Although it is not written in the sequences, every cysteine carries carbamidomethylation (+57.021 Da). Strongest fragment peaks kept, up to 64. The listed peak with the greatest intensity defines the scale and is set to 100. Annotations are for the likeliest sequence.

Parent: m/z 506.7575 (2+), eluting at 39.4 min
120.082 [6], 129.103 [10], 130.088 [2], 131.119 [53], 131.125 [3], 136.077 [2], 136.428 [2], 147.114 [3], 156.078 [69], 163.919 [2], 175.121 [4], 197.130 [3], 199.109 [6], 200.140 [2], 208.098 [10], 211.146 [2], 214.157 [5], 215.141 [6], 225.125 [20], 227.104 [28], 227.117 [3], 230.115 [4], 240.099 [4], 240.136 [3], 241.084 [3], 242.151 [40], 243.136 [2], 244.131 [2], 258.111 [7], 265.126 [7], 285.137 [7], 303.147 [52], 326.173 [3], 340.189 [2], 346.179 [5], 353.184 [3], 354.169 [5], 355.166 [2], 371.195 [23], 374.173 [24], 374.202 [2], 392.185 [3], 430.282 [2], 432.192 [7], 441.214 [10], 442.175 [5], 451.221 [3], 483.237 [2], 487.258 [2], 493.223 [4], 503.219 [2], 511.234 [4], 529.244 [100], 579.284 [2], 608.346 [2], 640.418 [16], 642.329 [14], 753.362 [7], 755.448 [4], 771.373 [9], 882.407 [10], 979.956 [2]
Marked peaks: 156.078 y1 +H, 303.147 y2 +F, 432.192 y3 +E, 529.244 y4 +P, 265.126 y4++, 642.329 y5 +I, 771.373 y6 +E, 242.151 b2 +LQ, 371.195 b3 +E, 285.137 y2-H2O, 511.234 y4-H2O, 753.362 y6-H2O, 882.407 y7-NH3, 441.214 y7-H2O++, 225.125 b2-NH3, 353.184 b3-H2O, 354.169 b3-NH3, 214.157 a2, 199.109 internal PE-CO, 211.146 internal IP, 215.141 internal EI-CO, 227.104 internal PE, 230.115 internal QE-CO, 240.099 internal QE-H2O, 243.136 internal EI, 258.111 internal QE, 340.189 internal EIP, 374.173 internal PEF, 487.258 internal IPEF, 120.082 immonium F
Candidate: LQEIPEFH (0.99)
Calculated mass: 1011.5025 Da; Precursor error: -2.1 ppm; Species: Trichoplusia ni; Neutral mass: 1011.500 Da; Peptide ends: one end was not made by the enzyme

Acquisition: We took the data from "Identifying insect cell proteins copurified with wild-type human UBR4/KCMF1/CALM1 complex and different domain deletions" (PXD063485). Source species: Trichoplusia ni. The digestion used trypsin. Instrument and fragmentation method: Orbitrap Exploris 480, HCD.